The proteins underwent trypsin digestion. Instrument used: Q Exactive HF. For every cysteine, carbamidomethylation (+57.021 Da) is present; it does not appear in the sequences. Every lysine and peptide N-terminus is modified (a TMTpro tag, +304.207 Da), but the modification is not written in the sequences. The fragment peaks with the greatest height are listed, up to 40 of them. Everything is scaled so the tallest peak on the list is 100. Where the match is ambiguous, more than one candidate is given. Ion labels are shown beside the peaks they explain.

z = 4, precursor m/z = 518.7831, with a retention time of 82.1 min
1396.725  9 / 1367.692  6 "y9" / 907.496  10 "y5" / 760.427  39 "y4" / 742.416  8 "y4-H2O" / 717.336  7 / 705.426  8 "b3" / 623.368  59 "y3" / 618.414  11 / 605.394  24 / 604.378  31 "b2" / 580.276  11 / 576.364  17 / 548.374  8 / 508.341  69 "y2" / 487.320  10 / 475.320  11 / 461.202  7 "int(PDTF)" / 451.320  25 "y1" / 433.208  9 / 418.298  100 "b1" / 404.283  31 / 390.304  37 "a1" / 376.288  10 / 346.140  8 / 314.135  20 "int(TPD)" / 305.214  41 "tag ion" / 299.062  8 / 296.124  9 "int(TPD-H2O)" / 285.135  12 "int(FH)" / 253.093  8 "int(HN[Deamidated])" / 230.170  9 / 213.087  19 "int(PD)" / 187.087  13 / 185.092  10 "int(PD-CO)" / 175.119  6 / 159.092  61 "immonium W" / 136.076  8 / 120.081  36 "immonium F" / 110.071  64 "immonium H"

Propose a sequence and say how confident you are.
IWTPDTFFHN[Deamidated]GK 0.99

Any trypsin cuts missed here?
No.

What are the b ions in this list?
b1, b2 and b3.

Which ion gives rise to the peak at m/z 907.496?
The signal at m/z 907.496 is annotated y5: the last 5 residues (FHNGK), charge 1+.

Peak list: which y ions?
y1, y2, y3, y4, y5 and y9.